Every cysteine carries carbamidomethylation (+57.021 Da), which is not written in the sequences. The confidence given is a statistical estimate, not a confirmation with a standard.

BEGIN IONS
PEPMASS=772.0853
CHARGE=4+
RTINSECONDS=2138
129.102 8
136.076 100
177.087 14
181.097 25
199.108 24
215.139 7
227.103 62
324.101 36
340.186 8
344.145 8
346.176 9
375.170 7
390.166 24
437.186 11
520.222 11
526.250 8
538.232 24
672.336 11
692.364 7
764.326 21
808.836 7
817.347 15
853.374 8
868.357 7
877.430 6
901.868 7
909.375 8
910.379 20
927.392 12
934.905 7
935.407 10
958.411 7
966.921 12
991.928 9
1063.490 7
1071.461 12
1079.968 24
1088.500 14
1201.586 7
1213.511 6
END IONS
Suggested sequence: YCLTPEYPELGEPAHN(deam)HHAHNYYNSA
Reliability: medium
Measured neutral mass: 3084.312 Da
Peaks accounted for: immonium Y 136.076, y2 177.087, internal-TP-H2O 181.097, internal-TP 199.108, internal-LT 215.139, internal-PE 227.103, b2 324.101, internal-PEL 340.186, internal-CLT 375.170, internal-PEY 390.166, b3 437.186, b4-H2O 520.222, internal-PELGE 526.250, b4 538.232, b6 764.326, y14-NH3 2+ 808.836, y14 2+ 817.347, y7 868.357, y16-NH3 2+ 901.868, b7-H2O 909.375, y16 2+ 910.379, b7 927.392, y17-NH3 2+ 958.411, y17 2+ 966.921, y19-NH3 2+ 1071.461, y19 2+ 1079.968, y10 1213.511

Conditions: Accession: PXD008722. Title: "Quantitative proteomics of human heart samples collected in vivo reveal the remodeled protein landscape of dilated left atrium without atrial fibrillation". In terms of species, the sample is from Homo sapiens. Conditions of this sample: material: right atrium biopsy; clinical group: mitral valve regurgitation; fraction: 7. The peptides come from proteins digested with trypsin. The fragmentation method was HCD, and the measurements were made on Q Exactive.